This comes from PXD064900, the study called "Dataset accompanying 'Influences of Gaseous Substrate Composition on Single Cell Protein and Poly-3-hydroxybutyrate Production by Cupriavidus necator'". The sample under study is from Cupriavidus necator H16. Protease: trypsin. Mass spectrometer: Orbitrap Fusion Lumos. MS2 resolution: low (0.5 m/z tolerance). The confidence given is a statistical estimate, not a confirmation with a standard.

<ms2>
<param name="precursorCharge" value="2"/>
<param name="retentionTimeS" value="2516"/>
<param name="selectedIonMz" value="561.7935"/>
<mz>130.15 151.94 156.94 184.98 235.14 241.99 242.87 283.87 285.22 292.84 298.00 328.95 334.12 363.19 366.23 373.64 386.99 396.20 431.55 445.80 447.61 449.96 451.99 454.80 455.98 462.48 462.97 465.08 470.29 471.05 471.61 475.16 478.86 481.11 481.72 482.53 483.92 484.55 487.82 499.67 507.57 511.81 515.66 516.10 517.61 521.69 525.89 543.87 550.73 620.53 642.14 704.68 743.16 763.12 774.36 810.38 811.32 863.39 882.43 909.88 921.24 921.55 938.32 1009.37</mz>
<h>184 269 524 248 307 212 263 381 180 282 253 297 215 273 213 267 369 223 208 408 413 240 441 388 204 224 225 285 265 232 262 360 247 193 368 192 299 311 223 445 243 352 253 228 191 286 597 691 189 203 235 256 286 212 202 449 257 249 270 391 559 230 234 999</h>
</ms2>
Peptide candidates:
  IAQGNDTLYK (90%)
Modified residues: none
Formula: C49H79N13O17
Calculated monoisotopic mass: 1121.5717 Da
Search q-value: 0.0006
Residues the ladder does not order: G4-K10
Peaks accounted for:
156.94: a2
184.98: b2
285.22: a3
810.38: y7
811.32: y7 M+1
938.32: y8
1009.37: y9